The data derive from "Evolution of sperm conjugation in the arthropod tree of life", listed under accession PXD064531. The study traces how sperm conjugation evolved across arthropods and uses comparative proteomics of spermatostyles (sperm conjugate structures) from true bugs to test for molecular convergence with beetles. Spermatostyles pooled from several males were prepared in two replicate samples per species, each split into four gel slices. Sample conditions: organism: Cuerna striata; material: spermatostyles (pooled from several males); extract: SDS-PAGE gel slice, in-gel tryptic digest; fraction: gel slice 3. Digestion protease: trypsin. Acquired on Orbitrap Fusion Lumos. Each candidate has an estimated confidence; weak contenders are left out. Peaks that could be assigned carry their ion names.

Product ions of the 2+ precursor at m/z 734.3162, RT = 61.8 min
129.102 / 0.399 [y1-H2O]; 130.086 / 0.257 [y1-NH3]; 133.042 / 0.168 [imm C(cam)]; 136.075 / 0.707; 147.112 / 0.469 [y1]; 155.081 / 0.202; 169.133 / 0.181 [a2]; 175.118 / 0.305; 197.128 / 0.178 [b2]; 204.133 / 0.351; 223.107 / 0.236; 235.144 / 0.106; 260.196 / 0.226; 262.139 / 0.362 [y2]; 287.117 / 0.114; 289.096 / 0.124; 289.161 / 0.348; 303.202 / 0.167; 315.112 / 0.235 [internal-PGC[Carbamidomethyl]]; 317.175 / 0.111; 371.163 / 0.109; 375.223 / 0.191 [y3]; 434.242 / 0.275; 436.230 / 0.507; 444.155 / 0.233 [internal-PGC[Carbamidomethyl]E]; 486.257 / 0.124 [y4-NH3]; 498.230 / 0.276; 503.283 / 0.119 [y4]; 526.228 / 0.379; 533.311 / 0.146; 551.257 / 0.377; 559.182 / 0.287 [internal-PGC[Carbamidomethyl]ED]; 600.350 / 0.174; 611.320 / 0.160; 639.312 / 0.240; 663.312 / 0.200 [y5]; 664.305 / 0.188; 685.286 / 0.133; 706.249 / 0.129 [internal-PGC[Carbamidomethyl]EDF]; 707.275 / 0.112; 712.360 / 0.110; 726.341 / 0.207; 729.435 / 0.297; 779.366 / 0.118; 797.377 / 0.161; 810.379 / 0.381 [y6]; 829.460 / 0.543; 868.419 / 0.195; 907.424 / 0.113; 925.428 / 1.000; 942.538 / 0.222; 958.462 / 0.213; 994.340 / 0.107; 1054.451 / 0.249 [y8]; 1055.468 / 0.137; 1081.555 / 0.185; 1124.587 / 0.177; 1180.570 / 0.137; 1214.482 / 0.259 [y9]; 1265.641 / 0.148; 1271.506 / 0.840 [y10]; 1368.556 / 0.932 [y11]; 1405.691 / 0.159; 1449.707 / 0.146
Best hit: VPGC[Carbamidomethyl]EDFC[Carbamidomethyl]QLDK
Posterior probability: 99%
Lower-ranked matches: -
Mods: carbamidomethylation on C4 and carbamidomethylation on C8
Theoretical neutral mass: 1466.6170 Da
Mass error: +0.6 ppm
Intensity explained: 37%
Bonds covered: 10 of 11
Likely co-fragmented peptide: YSGGGSDDPVVMVGK [z=2] - y2 204.133, y3 303.202, y4 434.242, y5 533.311, y7 729.435